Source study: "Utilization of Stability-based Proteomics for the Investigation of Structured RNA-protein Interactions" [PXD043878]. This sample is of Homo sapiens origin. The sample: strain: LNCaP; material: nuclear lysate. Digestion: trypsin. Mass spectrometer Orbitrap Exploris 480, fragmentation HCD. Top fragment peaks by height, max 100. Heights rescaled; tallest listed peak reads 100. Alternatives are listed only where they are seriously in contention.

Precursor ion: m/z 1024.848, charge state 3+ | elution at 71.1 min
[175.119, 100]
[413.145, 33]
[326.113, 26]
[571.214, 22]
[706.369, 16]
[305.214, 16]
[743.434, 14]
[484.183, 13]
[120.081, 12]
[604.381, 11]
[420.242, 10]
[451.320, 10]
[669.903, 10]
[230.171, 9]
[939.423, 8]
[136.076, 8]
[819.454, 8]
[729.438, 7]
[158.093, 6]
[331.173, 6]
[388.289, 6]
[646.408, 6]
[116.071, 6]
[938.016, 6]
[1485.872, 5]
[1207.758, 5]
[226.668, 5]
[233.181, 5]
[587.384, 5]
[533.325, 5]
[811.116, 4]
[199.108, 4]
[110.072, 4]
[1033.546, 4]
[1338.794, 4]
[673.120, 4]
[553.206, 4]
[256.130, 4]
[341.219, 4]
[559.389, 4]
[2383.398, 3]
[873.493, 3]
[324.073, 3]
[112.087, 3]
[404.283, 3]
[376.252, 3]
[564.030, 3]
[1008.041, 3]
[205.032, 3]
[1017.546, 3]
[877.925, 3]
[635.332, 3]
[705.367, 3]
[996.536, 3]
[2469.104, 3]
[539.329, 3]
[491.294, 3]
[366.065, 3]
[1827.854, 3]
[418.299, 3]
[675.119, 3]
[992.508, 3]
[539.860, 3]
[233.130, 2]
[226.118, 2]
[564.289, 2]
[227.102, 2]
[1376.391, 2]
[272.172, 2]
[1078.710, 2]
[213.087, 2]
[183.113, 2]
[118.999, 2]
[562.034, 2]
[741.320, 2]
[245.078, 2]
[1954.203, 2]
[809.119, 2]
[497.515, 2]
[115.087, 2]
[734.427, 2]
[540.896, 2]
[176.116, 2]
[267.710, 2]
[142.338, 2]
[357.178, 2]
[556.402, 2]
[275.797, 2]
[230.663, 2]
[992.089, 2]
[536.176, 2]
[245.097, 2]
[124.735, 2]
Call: (+304.21)-DILK(+304.21)EMFPYEASTPTGISASC(+47.98)R
ID confidence: 0.90
Competing matches: none in contention
Modified residues: a TMTpro tag on the N-terminus, a TMTpro tag on K4 and trioxidation on C21; Calculated mass: 3071.5441 Da; Backbone bonds with an ion: 16 of 21; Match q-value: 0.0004; Protein's organism: Homo sapiens; Neutral mass: 3071.522 Da
Peak labels: 175.119 y1 | 326.113 y2 | 413.145 y3 | 484.183 y4 | 571.214 y5 | 741.320 y7 | 939.423 y9 | 420.242 b1 | 533.325 b2 | 646.408 b3 | 1078.710 b4 | 539.860 b4(2+) | 1207.758 b5 | 604.381 b5(2+) | 1338.794 b6 | 669.903 b6(2+) | 1485.872 b7 | 743.434 b7(2+) | 873.493 b9(2+) | 938.016 b10(2+) | 158.093 y1-NH3 | 553.206 y5-H2O | 734.427 b7-H2O(2+) | 1008.041 b12-H2O(2+) | 199.108 internal TP | 256.130 internal PTG | 357.178 internal ASTP | 112.087 imm. R-NH3 | 120.081 imm. F | 136.076 imm. Y | 305.214 tag ion